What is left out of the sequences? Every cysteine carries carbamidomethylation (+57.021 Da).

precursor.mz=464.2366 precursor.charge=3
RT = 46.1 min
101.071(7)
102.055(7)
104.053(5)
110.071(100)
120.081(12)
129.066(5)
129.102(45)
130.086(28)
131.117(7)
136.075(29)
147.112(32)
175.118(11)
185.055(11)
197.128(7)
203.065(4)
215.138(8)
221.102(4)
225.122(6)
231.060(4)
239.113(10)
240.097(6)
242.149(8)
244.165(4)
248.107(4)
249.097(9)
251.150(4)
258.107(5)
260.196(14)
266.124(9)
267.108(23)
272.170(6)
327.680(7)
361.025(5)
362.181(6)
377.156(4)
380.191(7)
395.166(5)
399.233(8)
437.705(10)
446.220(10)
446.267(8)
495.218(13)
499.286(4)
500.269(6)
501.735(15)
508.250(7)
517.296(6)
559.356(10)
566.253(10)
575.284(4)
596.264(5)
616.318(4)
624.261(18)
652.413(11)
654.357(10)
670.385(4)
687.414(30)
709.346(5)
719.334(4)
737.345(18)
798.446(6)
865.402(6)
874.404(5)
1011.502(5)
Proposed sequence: HEIDELHQEIK (firm, 99%)
Mods: none
Molecular formula: C60H95N17O21
Monoisotopic mass: 1389.6888 Da
Bonds covered: 9 of 10
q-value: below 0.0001
Species: Mytilus edulis
Measured neutral mass: 1389.688 Da
Interpreted peaks: 110.071 (imm. H) | 129.102 (y1-H2O) | 147.112 (y1) | 130.086 (y1-NH3) | 267.108 (b2) | 624.261 (b5) | 737.345 (b6) | 501.735 (b8 2+) | 260.196 (y2) | 495.218 (b4) | 437.705 (b7 2+) | 239.113 (a2) | 566.253 (b9 2+) | 654.357 (y5) | 249.097 (b2-H2O) | 266.124 (int HQ) | 101.071 (imm. Q) | 327.680 (y5 2+) | 380.191 (b3) | 102.055 (imm. E) | 508.250 (int ELHQ) | 517.296 (y4) | 362.181 (b3-H2O) | 500.269 (y4-NH3) | 240.097 (int QE-H2O) | 258.107 (int QE) | 874.404 (b7) | 596.264 (a5) | 709.346 (a6) | 1011.502 (y8) | 395.166 (int HQE) | 377.156 (int HQE-H2O) | 719.334 (b6-H2O) | 499.286 (y4-H2O) | 251.150 (int LH)

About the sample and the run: Sample origin: Mytilus edulis. Conditions of this sample: material: digestive gland mitochondria; extract: phosphoprotein enrichment; treatment: hypoxia-reoxygenation (10 min anoxia, 15 min reoxygenation). Proteins were subjected to digestion with trypsin. Data acquired on Q Exactive.